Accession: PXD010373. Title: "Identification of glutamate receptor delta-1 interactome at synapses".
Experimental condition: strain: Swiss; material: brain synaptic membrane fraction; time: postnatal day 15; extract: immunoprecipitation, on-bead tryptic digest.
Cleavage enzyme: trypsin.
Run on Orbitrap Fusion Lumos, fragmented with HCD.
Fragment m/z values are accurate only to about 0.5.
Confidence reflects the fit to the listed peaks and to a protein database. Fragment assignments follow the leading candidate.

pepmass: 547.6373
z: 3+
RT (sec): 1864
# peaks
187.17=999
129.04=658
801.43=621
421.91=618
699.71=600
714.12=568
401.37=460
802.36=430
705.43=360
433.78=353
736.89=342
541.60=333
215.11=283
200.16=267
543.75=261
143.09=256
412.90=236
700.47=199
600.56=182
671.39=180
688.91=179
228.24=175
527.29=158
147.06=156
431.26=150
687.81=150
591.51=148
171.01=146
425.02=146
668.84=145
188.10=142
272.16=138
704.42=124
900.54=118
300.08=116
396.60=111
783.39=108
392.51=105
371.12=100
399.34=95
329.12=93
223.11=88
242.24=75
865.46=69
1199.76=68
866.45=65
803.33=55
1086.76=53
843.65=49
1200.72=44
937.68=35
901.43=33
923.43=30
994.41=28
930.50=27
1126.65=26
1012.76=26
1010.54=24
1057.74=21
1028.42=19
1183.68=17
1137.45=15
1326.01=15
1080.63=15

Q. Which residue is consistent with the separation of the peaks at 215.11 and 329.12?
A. The spacing comes out at 114.01. That corresponds to asparagine (N), residue mass 114.04.

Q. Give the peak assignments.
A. 147.06 -> y1, 431.26 -> y4, 704.42 -> y7, 801.43 -> y8, 401.37 -> y8++, 900.54 -> y9, 1028.42 -> y10, 543.75 -> y11++, 1199.76 -> y12, 600.56 -> y12++, 714.12 -> y14++, 215.11 -> b2, 329.12 -> b3, 371.12 -> b7++, 937.68 -> b9, 129.04 -> y1-H2O, 783.39 -> y8-H2O, 591.51 -> y12-H2O++, 187.17 -> a2, 541.60 -> precursor-H2O+++, 901.43 -> y9 isotope, 1200.72 -> y12 isotope

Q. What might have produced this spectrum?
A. TLNINGQVPTGDGVKK, confident

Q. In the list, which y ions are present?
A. y1, y4, y7, y8, y9, y10, y11, y12 and y14.

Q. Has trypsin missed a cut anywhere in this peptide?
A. The missed-cleavage count is 1, with no cut after K15.

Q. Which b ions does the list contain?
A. b2, b3, b7 and b9.